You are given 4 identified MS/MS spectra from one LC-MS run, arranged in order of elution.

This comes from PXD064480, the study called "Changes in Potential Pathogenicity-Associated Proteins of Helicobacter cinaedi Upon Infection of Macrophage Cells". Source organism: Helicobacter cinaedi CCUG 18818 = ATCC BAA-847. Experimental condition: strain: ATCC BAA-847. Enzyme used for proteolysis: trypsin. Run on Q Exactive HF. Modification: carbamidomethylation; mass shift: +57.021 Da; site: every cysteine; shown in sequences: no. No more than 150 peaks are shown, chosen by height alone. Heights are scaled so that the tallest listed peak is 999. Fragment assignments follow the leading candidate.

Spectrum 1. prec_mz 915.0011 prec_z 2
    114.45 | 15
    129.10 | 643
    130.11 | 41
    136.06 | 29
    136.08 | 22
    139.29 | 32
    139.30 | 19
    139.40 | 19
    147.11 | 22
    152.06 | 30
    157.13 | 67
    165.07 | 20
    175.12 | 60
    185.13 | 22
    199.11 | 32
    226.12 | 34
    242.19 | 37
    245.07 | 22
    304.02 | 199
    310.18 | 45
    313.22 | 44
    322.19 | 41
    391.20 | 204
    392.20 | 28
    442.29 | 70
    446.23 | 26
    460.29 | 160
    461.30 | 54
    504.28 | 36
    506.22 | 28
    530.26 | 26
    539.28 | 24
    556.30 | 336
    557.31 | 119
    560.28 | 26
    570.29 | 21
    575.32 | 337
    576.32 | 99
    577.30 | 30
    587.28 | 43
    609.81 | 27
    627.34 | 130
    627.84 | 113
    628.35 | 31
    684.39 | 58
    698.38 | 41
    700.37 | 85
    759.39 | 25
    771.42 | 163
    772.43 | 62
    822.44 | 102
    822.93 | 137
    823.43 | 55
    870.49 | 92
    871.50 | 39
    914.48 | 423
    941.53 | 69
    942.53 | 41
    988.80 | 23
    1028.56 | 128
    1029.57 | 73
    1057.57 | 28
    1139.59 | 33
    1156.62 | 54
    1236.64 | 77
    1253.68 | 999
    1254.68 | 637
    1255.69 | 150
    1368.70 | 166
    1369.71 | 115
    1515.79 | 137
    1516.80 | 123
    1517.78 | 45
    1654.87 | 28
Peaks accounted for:
m/z 175.12: y(1)
m/z 322.19: y(2)
m/z 556.30: y(4)
m/z 684.39: y(5)
m/z 771.42: y(6)
m/z 870.49: y(7)
m/z 941.53: y(8)
m/z 1028.56: y(9)
m/z 1156.62: y(10)
m/z 1253.68: y(11)
m/z 627.34: y(11)²⁺
m/z 1368.70: y(12)
m/z 1515.79: y(13)
m/z 822.44: y(14)²⁺
m/z 185.13: b(2)
m/z 313.22: b(3)
m/z 460.29: b(4)
m/z 575.32: b(5)
m/z 1057.57: b(10)
m/z 539.28: y(4)-NH3
m/z 1139.59: y(10)-NH3
m/z 1236.64: y(11)-NH3
m/z 442.29: b(4)-H2O
m/z 157.13: a(2)
m/z 1029.57: a(10)
m/z 226.12: internal PQ
m/z 242.19: internal LK
m/z 391.20: internal KFD
m/z 504.28: internal LKFD
m/z 570.29: internal PQSAVS
m/z 392.20: internal KFD 13C
m/z 461.30: b(4) 13C
m/z 557.31: y(4) 13C
m/z 576.32: b(5) 13C
m/z 627.84: y(11)²⁺ 13C
m/z 628.35: y(11)²⁺ 13C2
m/z 772.43: y(6) 13C
m/z 822.93: y(14)²⁺ 13C
m/z 823.43: y(14)²⁺ 13C2
m/z 871.50: y(7) 13C
m/z 942.53: y(8) 13C
m/z 1254.68: y(11) 13C
m/z 1255.69: y(11) 13C2
m/z 1369.71: y(12) 13C
m/z 1516.80: y(13) 13C
Interpretation: ALKFDPQSAVSKPHFR with an M+1 precursor - confident, 99%
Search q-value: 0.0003 | Source protein: Fumarate reductase iron-sulfur subunit (frdB, A0AAI8MPD6) | Order not shown by the fragments: A1-L2, P13-H14

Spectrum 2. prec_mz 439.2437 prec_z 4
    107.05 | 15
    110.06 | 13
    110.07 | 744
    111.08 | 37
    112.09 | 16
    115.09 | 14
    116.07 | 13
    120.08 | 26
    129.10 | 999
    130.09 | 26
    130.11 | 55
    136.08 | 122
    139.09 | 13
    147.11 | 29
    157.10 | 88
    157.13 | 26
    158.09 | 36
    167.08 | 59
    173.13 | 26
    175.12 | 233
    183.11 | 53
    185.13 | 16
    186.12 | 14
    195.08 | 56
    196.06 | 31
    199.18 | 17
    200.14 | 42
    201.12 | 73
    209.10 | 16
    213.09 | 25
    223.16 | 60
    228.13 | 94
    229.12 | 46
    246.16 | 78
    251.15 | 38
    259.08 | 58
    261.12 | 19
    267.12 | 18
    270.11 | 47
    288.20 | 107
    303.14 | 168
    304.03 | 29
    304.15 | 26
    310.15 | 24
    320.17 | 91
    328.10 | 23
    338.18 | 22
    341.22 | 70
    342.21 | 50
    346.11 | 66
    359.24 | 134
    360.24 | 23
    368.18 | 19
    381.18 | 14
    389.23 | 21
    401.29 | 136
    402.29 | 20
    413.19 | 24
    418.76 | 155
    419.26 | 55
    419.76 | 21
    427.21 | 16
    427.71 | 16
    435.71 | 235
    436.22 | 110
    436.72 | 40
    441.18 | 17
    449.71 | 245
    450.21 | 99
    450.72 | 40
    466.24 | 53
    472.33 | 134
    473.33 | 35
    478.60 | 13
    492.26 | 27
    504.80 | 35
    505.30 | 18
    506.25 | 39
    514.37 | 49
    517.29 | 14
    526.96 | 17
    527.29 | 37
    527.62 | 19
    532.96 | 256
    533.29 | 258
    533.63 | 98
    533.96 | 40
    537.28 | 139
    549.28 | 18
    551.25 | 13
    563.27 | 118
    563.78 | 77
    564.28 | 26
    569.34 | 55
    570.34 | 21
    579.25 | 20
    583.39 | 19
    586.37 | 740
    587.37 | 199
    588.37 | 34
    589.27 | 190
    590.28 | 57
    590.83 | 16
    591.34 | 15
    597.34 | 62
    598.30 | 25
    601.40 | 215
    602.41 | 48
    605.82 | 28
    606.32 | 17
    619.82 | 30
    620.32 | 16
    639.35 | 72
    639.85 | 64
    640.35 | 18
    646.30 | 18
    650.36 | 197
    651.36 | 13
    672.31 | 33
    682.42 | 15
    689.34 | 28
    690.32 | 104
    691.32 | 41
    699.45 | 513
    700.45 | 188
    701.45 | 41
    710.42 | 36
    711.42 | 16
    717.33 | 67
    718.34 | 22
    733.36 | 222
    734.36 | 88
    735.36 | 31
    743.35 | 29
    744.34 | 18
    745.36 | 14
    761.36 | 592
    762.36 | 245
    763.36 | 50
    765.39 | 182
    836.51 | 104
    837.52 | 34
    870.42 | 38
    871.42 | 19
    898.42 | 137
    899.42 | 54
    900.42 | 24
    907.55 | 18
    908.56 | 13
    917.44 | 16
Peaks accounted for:
m/z 175.12: y(1)
m/z 246.16: y(2)
m/z 359.24: y(3)
m/z 472.33: y(4)
m/z 586.37: y(5)
m/z 699.45: y(6)
m/z 836.51: y(7)
m/z 418.76: y(7)²⁺
m/z 907.55: y(8)
m/z 504.80: y(9)²⁺
m/z 590.83: y(11)²⁺
m/z 639.35: y(12)²⁺
m/z 478.60: y(13)³⁺
m/z 532.96: y(14)³⁺
m/z 157.10: b(2)
m/z 745.36: b(7)
m/z 917.44: b(9)
m/z 526.96: b(15)³⁺
m/z 158.09: y(1)-NH3
m/z 342.21: y(3)-NH3
m/z 569.34: y(5)-NH3
m/z 682.42: y(6)-NH3
m/z 139.09: b(2)-H2O
m/z 129.10: a(2)
m/z 157.13: internal IA-CO
m/z 185.13: internal IA
m/z 200.14: internal IN-CO
m/z 209.10: internal AH
m/z 223.16: internal HI-CO
m/z 228.13: internal IN
m/z 251.15: internal HI
m/z 270.11: internal PGD
m/z 310.15: internal TAH
m/z 320.17: internal YR
m/z 341.22: internal INI
m/z 579.25: internal PGDTAH
m/z 110.07: imm H
m/z 112.09: imm R-NH3
m/z 136.08: imm Y
m/z 111.08: imm H 13C
m/z 130.11: a(2) 13C
m/z 360.24: y(3) 13C
m/z 419.26: y(7)²⁺ 13C
m/z 419.76: y(7)²⁺ 13C2
m/z 473.33: y(4) 13C
m/z 505.30: y(9)²⁺ 13C
m/z 527.29: b(15)³⁺ 13C
m/z 527.62: b(15)³⁺ 13C2
m/z 533.29: y(14)³⁺ 13C
m/z 533.63: y(14)³⁺ 13C2
m/z 533.96: y(14)³⁺ 13C3
m/z 570.34: y(5)-NH3 13C
m/z 587.37: y(5) 13C
m/z 588.37: y(5) 13C2
m/z 639.85: y(12)²⁺ 13C
m/z 640.35: y(12)²⁺ 13C2
m/z 700.45: y(6) 13C
m/z 701.45: y(6) 13C2
m/z 837.52: y(7) 13C
m/z 908.56: y(8) 13C
Interpretation: GVYRPGDTAHINIIAR with an M+1 precursor - confident, 99%
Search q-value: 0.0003 | Order not shown by the fragments: G1-V2, G6-D7

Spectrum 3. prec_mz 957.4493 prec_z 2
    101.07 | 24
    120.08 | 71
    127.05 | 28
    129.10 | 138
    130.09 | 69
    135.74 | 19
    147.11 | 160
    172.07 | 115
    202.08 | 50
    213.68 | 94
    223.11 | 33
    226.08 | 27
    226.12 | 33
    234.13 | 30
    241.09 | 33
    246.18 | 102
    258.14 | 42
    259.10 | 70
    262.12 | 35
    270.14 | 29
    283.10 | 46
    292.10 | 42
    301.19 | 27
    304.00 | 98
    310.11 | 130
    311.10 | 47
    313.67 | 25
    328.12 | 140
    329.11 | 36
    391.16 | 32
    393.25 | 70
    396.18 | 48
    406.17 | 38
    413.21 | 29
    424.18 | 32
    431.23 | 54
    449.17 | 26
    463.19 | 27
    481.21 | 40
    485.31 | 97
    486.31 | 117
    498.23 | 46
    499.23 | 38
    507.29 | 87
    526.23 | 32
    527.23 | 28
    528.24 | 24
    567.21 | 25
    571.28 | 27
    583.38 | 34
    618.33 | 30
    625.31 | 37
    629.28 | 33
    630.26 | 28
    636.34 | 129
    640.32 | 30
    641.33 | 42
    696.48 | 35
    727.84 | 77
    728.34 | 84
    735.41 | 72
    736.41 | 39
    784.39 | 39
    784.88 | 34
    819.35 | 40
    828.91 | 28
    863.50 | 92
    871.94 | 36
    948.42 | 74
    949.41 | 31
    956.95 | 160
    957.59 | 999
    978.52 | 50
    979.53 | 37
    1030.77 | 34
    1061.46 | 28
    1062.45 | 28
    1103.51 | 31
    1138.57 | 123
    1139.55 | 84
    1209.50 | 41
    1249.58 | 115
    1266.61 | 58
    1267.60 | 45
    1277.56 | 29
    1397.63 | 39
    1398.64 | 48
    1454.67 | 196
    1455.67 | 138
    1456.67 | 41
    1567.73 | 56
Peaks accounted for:
m/z 147.11: y(1)
m/z 246.18: y(2)
m/z 393.25: y(3)
m/z 507.29: y(4)
m/z 636.34: y(5)
m/z 735.41: y(6)
m/z 863.50: y(7)
m/z 978.52: y(8)
m/z 1138.57: y(9)
m/z 1266.61: y(10)
m/z 1454.67: y(12)
m/z 727.84: y(12)²⁺
m/z 784.39: y(13)²⁺
m/z 172.07: b(2)
m/z 259.10: b(3)
m/z 1277.56: b(12)
m/z 129.10: y(1)-H2O
m/z 130.09: y(1)-NH3
m/z 618.33: y(5)-H2O
m/z 1249.58: y(10)-NH3
m/z 625.31: y(10)-NH3²⁺
m/z 241.09: b(3)-H2O
m/z 328.12: b(4)-H2O
m/z 329.11: b(4)-NH3
m/z 498.23: b(6)-H2O
m/z 629.28: b(7)-H2O
m/z 630.26: b(7)-NH3
m/z 948.42: prec-NH3²⁺
m/z 956.95: prec²⁺
m/z 202.08: internal NS
m/z 234.13: internal NF-CO
m/z 258.14: internal SLG
m/z 262.12: internal NF
m/z 101.07: imm Q
m/z 120.08: imm F
m/z 736.41: y(6) 13C
m/z 784.88: y(13)²⁺ 13C
m/z 979.53: y(8) 13C
m/z 1455.67: y(12) 13C
m/z 1456.67: y(12) 13C2
Interpretation: GNSSLGMQCDKVENFVK with an M+1 precursor - confident, 99%
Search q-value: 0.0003 | Source protein: Dihydroxy-acid dehydratase (ilvD, A0AAI8QGD6) | Order not shown by the fragments: G1-N2, G6-M7

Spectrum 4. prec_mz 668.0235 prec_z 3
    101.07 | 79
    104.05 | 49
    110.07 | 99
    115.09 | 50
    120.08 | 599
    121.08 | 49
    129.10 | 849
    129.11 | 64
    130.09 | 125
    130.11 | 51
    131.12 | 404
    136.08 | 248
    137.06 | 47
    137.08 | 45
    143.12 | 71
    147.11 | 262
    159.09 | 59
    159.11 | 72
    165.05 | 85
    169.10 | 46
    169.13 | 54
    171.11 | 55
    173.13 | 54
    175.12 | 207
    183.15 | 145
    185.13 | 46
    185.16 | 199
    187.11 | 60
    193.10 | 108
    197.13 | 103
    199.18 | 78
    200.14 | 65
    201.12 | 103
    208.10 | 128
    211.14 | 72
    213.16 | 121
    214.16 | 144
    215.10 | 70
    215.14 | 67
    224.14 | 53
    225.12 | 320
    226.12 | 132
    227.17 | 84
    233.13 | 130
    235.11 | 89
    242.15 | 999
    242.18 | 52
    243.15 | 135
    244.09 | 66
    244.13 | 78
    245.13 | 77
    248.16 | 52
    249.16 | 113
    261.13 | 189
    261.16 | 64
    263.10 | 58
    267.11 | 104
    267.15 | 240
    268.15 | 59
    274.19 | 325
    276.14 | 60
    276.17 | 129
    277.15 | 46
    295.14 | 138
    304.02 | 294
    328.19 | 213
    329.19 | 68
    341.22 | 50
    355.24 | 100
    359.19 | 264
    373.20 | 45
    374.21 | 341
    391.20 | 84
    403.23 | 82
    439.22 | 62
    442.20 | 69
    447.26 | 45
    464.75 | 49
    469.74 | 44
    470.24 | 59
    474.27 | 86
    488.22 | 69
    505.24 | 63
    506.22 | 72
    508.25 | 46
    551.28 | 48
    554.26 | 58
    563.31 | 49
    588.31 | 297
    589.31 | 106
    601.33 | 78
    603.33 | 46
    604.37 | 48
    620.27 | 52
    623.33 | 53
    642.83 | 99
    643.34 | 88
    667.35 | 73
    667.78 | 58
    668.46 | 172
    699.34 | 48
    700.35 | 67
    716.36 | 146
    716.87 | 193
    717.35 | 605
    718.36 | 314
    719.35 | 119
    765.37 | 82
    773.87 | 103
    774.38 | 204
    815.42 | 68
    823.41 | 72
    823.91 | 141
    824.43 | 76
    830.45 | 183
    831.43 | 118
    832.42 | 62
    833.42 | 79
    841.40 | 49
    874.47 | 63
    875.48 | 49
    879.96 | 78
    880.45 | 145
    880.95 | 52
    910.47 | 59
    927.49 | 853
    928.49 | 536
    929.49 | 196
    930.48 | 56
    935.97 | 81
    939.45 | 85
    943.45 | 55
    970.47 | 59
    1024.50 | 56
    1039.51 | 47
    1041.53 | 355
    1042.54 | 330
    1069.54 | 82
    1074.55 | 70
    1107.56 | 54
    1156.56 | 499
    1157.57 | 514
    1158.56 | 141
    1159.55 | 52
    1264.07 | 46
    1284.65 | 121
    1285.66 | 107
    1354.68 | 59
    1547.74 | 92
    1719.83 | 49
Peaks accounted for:
m/z 175.12: y(1)
m/z 274.19: y(2)
m/z 403.23: y(3)
m/z 474.27: y(4)
m/z 588.31: y(5)
m/z 717.35: y(6)
m/z 830.45: y(7)
m/z 927.49: y(8)
m/z 1041.53: y(9)
m/z 1156.56: y(10)
m/z 1284.65: y(11)
m/z 642.83: y(11)²⁺
m/z 716.36: y(12)²⁺
m/z 773.87: y(13)²⁺
m/z 823.41: y(14)²⁺
m/z 879.96: y(15)²⁺
m/z 242.15: b(2)
m/z 355.24: b(3)
m/z 699.34: y(6)-H2O
m/z 910.47: y(8)-NH3
m/z 1024.50: y(9)-NH3
m/z 765.37: y(13)-NH3²⁺
m/z 224.14: b(2)-H2O
m/z 225.12: b(2)-NH3
m/z 214.16: a(2)
m/z 667.35: prec³⁺
m/z 328.19: internal IVD
m/z 391.20: internal DFK
m/z 505.24: internal FKDN
m/z 101.07: imm Q
m/z 120.08: imm F
m/z 129.11: imm R
m/z 121.08: imm F 13C
m/z 243.15: b(2) 13C
m/z 329.19: internal IVD 13C
m/z 589.31: y(5) 13C
m/z 643.34: y(11)²⁺ 13C
m/z 700.35: y(6)-H2O 13C
m/z 716.87: y(12)²⁺ 13C
m/z 718.36: y(6) 13C
m/z 774.38: y(13)²⁺ 13C
m/z 823.91: y(14)²⁺ 13C
m/z 928.49: y(8) 13C
m/z 929.49: y(8) 13C2
m/z 1042.54: y(9) 13C
m/z 1157.57: y(10) 13C
m/z 1285.66: y(11) 13C
Interpretation: IQIVDFKDNPIENAEVR with an M+2 precursor - confident, 99%
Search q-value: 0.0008 | Source protein: Uncharacterized protein (HCBAA847_1511, A0AAI8QGK1) | Order not shown by the fragments: I1-Q2